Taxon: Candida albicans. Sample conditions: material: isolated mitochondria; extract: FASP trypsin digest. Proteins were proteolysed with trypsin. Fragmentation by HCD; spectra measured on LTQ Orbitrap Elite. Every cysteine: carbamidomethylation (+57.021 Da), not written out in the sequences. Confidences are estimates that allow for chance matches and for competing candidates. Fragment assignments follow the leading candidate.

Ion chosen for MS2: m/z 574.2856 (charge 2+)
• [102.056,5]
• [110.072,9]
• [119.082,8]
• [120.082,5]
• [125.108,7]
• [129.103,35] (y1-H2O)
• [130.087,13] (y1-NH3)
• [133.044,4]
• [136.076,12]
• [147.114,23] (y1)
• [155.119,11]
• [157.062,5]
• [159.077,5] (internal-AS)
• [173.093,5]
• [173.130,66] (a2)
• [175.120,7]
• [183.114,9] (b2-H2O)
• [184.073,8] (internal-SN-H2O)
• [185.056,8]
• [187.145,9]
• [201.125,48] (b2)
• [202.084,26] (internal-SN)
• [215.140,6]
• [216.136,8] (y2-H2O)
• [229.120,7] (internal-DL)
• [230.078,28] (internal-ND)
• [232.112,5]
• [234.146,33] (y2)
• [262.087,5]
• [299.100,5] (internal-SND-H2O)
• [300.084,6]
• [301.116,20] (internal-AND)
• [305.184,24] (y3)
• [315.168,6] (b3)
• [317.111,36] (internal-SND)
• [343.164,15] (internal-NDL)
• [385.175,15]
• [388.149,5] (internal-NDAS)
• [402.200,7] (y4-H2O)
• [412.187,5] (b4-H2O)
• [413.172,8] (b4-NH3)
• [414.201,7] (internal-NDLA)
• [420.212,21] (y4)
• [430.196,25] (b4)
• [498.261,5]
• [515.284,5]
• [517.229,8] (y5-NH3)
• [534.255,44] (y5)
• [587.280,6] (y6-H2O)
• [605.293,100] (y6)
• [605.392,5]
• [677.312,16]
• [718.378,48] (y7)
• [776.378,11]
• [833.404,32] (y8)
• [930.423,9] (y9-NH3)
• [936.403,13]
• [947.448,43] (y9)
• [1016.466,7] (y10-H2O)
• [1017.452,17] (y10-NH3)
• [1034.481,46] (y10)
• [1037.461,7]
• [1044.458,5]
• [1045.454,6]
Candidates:
* LSNDLANDASK | 0.99
Formula: C46H78N14O20
Monoisotopic mass: 1146.5517 Da
Error: +4.3 ppm
Intensity explained: 81%
Cleavages seen: 10 of 10
Measured neutral mass: 1146.557 Da